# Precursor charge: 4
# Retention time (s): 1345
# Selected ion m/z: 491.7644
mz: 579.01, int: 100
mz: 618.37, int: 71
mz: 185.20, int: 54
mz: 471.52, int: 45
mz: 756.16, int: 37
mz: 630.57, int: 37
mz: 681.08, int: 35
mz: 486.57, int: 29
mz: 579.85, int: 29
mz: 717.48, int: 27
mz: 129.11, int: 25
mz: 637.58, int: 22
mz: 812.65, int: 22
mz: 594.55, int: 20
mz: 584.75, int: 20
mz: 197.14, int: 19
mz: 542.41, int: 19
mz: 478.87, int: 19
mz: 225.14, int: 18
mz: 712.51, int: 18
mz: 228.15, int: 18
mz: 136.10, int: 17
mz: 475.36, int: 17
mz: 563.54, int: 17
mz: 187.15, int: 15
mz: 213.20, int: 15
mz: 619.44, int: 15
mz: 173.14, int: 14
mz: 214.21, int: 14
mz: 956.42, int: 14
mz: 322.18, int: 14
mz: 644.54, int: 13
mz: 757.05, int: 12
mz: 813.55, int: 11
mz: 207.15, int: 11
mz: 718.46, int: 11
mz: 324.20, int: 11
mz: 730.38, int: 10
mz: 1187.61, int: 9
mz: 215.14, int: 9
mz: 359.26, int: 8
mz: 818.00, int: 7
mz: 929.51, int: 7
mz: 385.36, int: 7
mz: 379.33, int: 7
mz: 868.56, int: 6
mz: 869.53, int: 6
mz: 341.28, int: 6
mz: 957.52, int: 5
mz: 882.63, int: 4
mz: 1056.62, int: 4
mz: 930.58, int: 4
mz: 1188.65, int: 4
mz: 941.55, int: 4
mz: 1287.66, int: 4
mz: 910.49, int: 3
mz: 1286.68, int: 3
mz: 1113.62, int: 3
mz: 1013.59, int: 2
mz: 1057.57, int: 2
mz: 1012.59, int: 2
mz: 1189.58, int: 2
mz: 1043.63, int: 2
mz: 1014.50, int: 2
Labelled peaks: 618.37 = y5, 185.20 = a2, 471.52 = y8^2, 756.16 = y13^2, 717.48 = y6 or b13^2, 129.11 = y1-H2O, 812.65 = y14^2, 594.55 = y10^2, 584.75 = y15^3, 478.87 = b13^3, 712.51 = y12^2, 228.15 = y2-H2O, 475.36 = y12^3, 213.20 = b2, 619.44 = y5 iso1, 324.20 = b3-NH3, 1187.61 = y10, 359.26 = y6^2, 385.36 = y3-NH3, 341.28 = b3, 1056.62 = y9, 1188.65 = y10 iso1, 941.55 = y8, 1286.68 = y11, 1057.57 = y9 iso1
Best match: IVQLSHVMDSHVSERVK, 0.99
Precursor mass error: -1.2 ppm; Intensity explained: 46%; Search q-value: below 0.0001; Source protein: Pleckstrin homology domain-containing family G member 3 (Plekhg3, Q4VAC9); Residues: 1027-1043; Protein's organism: Mus musculus; Neutral mass: 1963.028 Da; Stretches of unproven order: I1-V2, S10-H11, E14-K17

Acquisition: The sample under study is from Mus musculus. Recorded for this sample: strain: TX1072 female embryonic stem cell line or derived clone; material: embryonic stem cell nuclear extract; extract: anti-FLAG immunoprecipitation, on-bead digest. Cleavage enzyme: trypsin. The spectra come from Orbitrap Fusion, and fragmentation was by HCD. Fragment tolerance: 0.5 m/z.